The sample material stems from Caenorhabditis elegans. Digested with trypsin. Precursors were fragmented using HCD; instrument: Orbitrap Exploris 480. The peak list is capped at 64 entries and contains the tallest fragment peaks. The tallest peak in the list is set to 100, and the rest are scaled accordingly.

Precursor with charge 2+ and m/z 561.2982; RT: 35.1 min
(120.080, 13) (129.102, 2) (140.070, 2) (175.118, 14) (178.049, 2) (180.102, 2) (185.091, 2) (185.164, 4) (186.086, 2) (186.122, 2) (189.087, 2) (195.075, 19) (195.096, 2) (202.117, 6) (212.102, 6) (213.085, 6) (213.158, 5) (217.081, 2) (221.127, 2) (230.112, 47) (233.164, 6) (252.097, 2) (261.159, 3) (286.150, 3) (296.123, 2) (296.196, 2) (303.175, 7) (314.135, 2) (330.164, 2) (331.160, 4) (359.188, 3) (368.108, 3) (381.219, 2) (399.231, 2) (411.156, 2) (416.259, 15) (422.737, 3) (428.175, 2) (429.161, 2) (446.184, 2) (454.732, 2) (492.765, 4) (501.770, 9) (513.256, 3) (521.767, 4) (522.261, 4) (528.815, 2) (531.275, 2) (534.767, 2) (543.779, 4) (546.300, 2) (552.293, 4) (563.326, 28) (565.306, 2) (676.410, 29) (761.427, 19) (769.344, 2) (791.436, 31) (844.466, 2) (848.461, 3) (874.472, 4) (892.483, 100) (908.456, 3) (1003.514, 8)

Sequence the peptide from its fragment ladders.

Precursor at m/z 561.2982 and 2+, hence neutral mass 1120.582 Da.

y series, C-terminal residue first, counted from water plus a proton (19.018):
y1 175.118: +156.100 = R
y2 303.175: +128.057 = Q
y3 416.259: +113.084 = L/I
y4 563.326: +147.067 = F
y5 676.410: +113.084 = L/I
y6 791.436: +115.026 = D
y7 892.483: +101.047 = T
Step from the final y ion to the whole peptide (MH+): 229.11 = possibly Q + T (order not shown)

b series, N-terminal end first, starting from the mass of a proton (1.007):
b2 230.112: +229.105 = possibly Q + T (order not shown)
b3 331.160: +101.048 = T
b4 446.184: +115.024 = D

These steps get as far as <229.105>TDLFLQR, leaving the gaps open. L stands for leucine or isoleucine, which have the same mass.

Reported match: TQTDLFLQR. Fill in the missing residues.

Gap 229.105 -> TQ (229.106)
Its calculated mass is 1120.588 Da, and the precursor gives 1120.582.

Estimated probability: 0.90
Peaks accounted for: 175.118 (y1 +R), 303.175 (y2 +Q), 416.259 (y3 +L), 563.326 (y4 +F), 676.410 (y5 +L), 791.436 (y6 +D), 892.483 (y7 +T), 230.112 (b2 +TQ), 331.160 (b3 +T), 446.184 (b4 +D), 286.150 (y2-NH3), 399.231 (y3-NH3), 546.300 (y4-NH3), 874.472 (y7-H2O), 1003.514 (y8-NH3), 501.770 (y8-H2O++), 212.102 (b2-H2O), 213.085 (b2-NH3), 314.135 (b3-NH3), 428.175 (b4-H2O), 429.161 (b4-NH3), 202.117 (a2), 552.293 (precursor-H2O++), 189.087 (int TD-CO), 217.081 (int TD), 233.164 (int LF-CO), 261.159 (int LF), 330.164 (int TDL), 120.080 (imm. F)